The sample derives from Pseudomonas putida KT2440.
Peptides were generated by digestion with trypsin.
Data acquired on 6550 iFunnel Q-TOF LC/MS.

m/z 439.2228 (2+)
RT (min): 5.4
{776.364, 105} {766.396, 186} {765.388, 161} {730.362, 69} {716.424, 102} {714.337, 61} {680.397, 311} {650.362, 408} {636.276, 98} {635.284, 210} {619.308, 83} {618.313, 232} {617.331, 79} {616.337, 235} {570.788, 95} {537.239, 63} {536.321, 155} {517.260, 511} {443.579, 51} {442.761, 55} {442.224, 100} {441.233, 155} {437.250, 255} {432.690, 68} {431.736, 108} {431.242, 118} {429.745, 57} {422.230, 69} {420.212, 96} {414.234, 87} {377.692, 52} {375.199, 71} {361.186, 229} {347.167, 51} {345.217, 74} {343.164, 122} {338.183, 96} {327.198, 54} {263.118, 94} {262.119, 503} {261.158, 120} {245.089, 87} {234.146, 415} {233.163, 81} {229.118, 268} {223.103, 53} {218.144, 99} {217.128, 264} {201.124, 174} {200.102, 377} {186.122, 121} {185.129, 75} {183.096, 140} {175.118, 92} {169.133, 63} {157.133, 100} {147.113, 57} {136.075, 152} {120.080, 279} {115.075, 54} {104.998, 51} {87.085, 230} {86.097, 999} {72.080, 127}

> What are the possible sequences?
1. FNVPADSK (99%)

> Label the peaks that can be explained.
* 72.080 = imm(V)
* 120.080 = imm(F)
* 147.113 = y1
* 234.146 = y2
* 245.089 = b2-NH3
* 262.119 = b2
* 361.186 = b3
* 420.212 = y4
* 517.260 = y5
* 616.337 = y6
* 730.362 = y7
Another precursor seems to contribute: LDNVVYR (2+, m/z 439.74): y1 175.118, b2 229.118, y2 338.183, b3 343.164, y3 437.250, y4 536.321, y5 650.362, y6 765.388